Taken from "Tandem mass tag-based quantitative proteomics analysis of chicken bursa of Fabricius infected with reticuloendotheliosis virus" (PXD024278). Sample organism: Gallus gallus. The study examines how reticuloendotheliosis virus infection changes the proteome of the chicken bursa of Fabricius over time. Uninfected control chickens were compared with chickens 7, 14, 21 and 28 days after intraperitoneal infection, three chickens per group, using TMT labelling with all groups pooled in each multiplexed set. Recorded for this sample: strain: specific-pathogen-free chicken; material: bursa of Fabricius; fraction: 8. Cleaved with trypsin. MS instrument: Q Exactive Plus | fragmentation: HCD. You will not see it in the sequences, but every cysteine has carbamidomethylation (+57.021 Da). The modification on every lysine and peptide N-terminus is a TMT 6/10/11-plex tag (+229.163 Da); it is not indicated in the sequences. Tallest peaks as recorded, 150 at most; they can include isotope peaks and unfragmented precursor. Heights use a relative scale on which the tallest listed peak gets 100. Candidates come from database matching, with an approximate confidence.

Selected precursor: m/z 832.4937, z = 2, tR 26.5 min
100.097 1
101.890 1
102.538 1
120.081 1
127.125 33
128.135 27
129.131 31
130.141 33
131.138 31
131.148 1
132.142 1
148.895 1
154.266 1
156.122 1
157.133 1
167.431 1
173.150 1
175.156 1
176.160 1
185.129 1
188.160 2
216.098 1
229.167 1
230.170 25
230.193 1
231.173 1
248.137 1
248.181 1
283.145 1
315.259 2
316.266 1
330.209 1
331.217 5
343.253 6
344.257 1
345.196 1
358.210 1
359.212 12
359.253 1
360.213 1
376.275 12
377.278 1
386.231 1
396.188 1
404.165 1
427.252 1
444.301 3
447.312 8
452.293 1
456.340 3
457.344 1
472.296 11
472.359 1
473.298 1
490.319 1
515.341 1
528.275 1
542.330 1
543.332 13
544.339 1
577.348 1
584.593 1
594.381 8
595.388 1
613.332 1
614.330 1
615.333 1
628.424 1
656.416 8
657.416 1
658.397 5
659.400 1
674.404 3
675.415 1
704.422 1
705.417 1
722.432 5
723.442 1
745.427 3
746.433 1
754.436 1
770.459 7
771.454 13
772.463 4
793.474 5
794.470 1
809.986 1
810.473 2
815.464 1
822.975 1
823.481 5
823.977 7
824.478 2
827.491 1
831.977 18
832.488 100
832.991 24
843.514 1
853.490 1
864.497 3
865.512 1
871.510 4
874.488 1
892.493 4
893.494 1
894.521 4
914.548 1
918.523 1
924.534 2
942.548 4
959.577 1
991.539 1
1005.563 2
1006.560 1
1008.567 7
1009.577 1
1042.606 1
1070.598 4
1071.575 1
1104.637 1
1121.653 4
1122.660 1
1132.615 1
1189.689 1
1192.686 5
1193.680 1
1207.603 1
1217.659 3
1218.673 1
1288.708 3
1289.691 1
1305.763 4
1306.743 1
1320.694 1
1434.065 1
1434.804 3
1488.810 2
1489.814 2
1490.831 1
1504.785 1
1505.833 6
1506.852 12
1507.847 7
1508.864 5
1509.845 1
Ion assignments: 376.275 y1, 447.312 y2, 594.381 y3, 722.432 y4, 793.474 y5, 894.521 y6, 1008.567 y7, 1121.653 y8, 1192.686 y9, 1305.763 y10, 359.212 b1, 472.296 b2, 543.332 b3, 656.416 b4, 770.459 b5, 871.510 b6, 942.548 b7, 1070.598 b8, 1217.659 b9, 1288.708 b10, 577.348 y3-17, 705.417 y4-17, 991.539 y7-17, 853.490 b6-18, 924.534 b7-18, 331.217 a1, 444.301 a2, 515.341 a3, 628.424 a4, 843.514 a6, 914.548 a7, 1042.606 a8, 823.481 parent-18^2, 823.977 parent-17^2, 832.488 parent^2, 157.133 int LA-28, 185.129 int LA, 216.098 int NT, 120.081 Imm-F, 230.170 cleaved tag, 127.125 reporter, 128.135 reporter, 129.131 reporter, 130.141 reporter, 131.138 reporter, 131.148 reporter, 132.142 reporter 13C, 231.173 cleaved tag 13C, 360.213 b1 13C, 377.278 y1 13C, 473.298 b2 13C, 544.339 b3 13C, 595.388 y3 13C, 657.416 b4 13C, 824.478 parent-17^2 13C, 832.991 parent^2 13C, 1009.577 y7 13C, 1122.660 y8 13C, 1193.680 y9 13C, 1218.673 b9 13C
Plausible peptides:
1. ELALNTAQFAK, 99%
PTMs: only the fixed ones; Formula: C70[13C]8H128N16[15N]2O21; Theoretical neutral mass: 1662.9711 Da; Mass error: +1.1 ppm; Bond coverage: 10 of 10; Protein's organism: Gallus gallus; Stretches of unproven order: none
Probable second peptide in the scan: LLSDSFPPSNK, 2+, precursor 831.98. Ions: 456.340 b2, 490.319 y2, 658.397 b4, 674.404 y4, 745.427 b5, 771.454 y5, 892.493 b6, 918.523 y6, 1320.694 y10